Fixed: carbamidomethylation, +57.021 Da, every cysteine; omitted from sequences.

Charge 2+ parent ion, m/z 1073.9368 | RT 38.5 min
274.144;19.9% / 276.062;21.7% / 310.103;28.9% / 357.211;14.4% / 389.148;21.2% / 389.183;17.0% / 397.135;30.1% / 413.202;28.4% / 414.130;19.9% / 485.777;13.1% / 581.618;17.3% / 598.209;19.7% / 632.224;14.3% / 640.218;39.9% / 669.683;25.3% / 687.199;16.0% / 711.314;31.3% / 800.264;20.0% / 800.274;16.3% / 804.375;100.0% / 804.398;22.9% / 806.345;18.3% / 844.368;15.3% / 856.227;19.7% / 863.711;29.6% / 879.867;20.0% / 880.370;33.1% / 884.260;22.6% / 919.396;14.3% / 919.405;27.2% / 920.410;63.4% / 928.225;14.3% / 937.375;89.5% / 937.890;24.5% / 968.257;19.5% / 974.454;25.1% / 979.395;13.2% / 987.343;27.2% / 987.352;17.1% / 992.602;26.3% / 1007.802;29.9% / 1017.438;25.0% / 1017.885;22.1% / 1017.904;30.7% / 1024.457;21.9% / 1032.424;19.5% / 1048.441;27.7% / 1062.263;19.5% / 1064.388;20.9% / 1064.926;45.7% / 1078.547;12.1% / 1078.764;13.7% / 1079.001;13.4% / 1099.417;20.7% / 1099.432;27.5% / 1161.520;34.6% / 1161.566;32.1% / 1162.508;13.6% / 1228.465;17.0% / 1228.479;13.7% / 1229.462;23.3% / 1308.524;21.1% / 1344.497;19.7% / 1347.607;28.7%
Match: ICDPY(ph)AWLEDPDSEQTK
Certainty: 0.90
Other possibilities: none
Mods: phosphorylation on Y5; Chemical formula: C90H132N21O36PS; Monoisotopic mass: 2145.8602 Da; Precursor error: -0.5 ppm; Cleavages seen: 7 of 16; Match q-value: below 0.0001; Source protein: Prolyl endopeptidase (PREP, P48147); Protein positions: 24-40; Taxon: Homo sapiens
Fragment ions: y7 at 804.375, y8 at 919.396, y9 at 1048.441, y10 at 1161.520, y11 at 1347.607, y14^2+ at 879.867, y15^2+ at 937.375, b3 at 389.148, b6 at 800.264, b8 at 1099.432, b9 at 1228.479, p-H2O^2+ at 1064.926, internal PY(ph)AW at 598.209, y14^2+ isotope at 880.370

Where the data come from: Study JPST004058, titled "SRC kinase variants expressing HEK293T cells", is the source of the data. The sample under study is from Homo sapiens. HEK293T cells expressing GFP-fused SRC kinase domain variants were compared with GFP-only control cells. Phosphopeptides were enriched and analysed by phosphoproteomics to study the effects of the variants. Sample details: strain: HEK293T; material: cell lysate; extract: TiO2 phosphopeptide enrichment. Proteins were subjected to digestion with trypsin.